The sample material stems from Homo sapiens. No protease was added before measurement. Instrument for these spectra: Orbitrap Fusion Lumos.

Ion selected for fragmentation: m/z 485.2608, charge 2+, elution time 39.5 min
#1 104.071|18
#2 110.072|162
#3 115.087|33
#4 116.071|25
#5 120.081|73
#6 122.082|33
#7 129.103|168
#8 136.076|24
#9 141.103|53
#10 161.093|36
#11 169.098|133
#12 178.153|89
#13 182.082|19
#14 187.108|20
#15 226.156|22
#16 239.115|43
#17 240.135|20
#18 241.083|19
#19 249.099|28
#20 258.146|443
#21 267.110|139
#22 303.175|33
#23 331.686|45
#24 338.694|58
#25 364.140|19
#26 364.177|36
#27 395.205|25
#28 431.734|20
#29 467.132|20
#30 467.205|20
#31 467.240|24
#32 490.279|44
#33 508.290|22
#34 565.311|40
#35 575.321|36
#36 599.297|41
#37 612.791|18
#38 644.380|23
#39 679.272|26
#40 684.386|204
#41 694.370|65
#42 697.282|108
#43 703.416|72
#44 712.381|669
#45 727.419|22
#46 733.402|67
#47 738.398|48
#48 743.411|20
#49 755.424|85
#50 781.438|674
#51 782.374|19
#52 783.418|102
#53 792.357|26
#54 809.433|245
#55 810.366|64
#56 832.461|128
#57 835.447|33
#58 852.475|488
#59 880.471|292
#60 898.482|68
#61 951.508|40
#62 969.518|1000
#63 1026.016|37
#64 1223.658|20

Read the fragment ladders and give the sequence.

The precursor ion (m/z 485.2608, charge 2+) has a neutral mass of 968.507 Da.

Stepping through the y ions from the C-terminus, beginning from water plus a proton (19.018):
y2 161.093: +142.075 = tentatively A + A
y3 258.146: +97.053 = P
y? 575.321: +317.175 = a stretch that the mass alone does not identify
y? 703.416: +128.095 = K
y? 832.461: +129.045 = E
Subtract the last y ion from the whole peptide (MH+): 137.05 = H

b series, N-terminal end first, starting from the mass of a proton (1.007):
b2 267.110: +266.103 = maybe E + H; order not shown
b3 395.205: +128.095 = K
b4 508.290: +113.085 = L/I
b5 565.311: +57.021 = G
b6 712.381: +147.070 = F
b7 809.433: +97.052 = P
b8 880.471: +71.038 = A
Whole peptide (MH+, less water) minus the last b ion: 71.03 = A

Sequence matched: HEKIGFPAA (theoretical mass 968.508 Da). The steps do not tell L from I, so the letters chosen there are not shown by the ladders.

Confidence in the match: 99%
Annotation: 110.072 = imm H, 120.081 = imm F, 161.093 = y2, 239.115 = a2, 240.135 = y3-18, 249.099 = b2-18, 258.146 = y3, 267.110 = b2, 395.205 = b3, 431.734 = b8-18(2+), 490.279 = b4-18, 508.290 = b4, 565.311 = b5, 575.321 = y6, 684.386 = a6, 694.370 = b6-18, 703.416 = y7, 712.381 = b6, 781.438 = a7, 809.433 = b7, 832.461 = y8, 852.475 = a8, 880.471 = b8, 969.518 = precursor